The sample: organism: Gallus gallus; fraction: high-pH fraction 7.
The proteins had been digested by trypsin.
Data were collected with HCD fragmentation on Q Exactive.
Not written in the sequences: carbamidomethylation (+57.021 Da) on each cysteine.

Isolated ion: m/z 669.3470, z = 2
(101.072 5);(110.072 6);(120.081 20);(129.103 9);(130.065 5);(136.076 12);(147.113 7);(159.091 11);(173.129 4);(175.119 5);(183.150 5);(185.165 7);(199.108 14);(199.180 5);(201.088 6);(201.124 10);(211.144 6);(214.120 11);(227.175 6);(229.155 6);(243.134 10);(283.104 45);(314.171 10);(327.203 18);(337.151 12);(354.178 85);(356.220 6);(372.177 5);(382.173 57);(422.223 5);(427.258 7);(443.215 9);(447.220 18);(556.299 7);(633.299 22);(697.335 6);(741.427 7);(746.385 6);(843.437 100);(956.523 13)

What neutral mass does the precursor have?
The calculation (m/z − 1.00728) × 2 returns 1336.679 Da.

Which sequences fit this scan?
#1 (pyro)-QGNVLPLWGNEK: firm

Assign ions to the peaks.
{"843.437": "y7", "354.178": "a4", "382.173": "b4", "283.104": "b3", "633.299": "y5", "447.220": "y4", "327.203": "int(NVL)", "956.523": "y8", "214.120": "int(NV)", "159.091": "Imm-W", "129.103": "y1-H2O", "147.113": "y1", "746.385": "y6", "697.335": "int(PLWGNE)", "211.144": "int(LP)", "422.223": "y7^2", "101.072": "Imm-Q", "183.150": "int(LP-CO)"}

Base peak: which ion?
m/z 843.437 is labelled y7, which refers to the last 7 residues (PLWGNEK), charge 1+.